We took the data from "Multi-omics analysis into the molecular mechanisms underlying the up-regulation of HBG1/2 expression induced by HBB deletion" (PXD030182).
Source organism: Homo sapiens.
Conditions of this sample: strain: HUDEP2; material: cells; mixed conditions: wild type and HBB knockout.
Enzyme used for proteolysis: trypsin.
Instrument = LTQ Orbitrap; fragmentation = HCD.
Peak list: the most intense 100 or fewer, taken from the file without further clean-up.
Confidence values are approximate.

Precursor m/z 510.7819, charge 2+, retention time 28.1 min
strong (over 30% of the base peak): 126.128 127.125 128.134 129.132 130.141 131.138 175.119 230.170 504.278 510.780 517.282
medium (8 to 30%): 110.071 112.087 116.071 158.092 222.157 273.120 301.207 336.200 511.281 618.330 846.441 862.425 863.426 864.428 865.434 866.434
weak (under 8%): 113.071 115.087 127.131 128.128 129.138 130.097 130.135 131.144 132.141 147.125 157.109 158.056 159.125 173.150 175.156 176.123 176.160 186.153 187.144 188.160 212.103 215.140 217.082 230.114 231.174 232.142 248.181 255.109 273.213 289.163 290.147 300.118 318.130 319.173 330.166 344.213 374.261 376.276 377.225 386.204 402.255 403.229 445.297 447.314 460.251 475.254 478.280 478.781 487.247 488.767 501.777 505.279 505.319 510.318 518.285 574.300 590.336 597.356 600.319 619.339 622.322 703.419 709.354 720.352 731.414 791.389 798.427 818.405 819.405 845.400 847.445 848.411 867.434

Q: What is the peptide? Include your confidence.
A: (tmt)-ATDTLDR (very high, 99%)

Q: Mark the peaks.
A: 112.09 = imm. R-NH3, 126.13 = tag reporter, 127.13 = tag reporter, 127.13 = tag reporter, 128.13 = tag reporter, 128.13 = tag reporter, 129.13 = tag reporter, 129.14 = tag reporter, 130.14 = tag reporter, 130.14 = tag reporter, 131.14 = tag reporter, 131.14 = tag reporter, 132.14 = tag reporter 13C, 157.11 = y1-H2O+, 158.09 = y1-NH3+, 175.12 = y1+, 176.12 = y1+ 13C, 187.14 = internal-TL-CO, 215.14 = internal-TL, 217.08 = internal-TD, 230.17 = cleaved tag, 231.17 = cleaved tag 13C, 273.12 = y2-NH3+, 273.21 = a1+, 290.15 = y2+, 300.12 = internal-TDT-H2O, 301.21 = b1+, 318.13 = internal-TDT, 330.17 = internal-DTL, 374.26 = a2+, 386.20 = y3-NH3+, 402.26 = b2+, 403.23 = y3+, 487.25 = y4-NH3+, 501.78 = prec-H2O++, 504.28 = y4+, 505.28 = y4+ 13C, 510.78 = prec++, 511.28 = prec++ 13C, 517.28 = b3+, 518.29 = b3+ 13C, 590.34 = a4+, 600.32 = b4-H2O+, 618.33 = b4+, 619.34 = b4+ 13C, 703.42 = a5+, 720.35 = y6+, 731.41 = b5+, 846.44 = b6+, 847.45 = b6+ 13C

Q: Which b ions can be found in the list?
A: b1, b2, b3, b4, b5 and b6.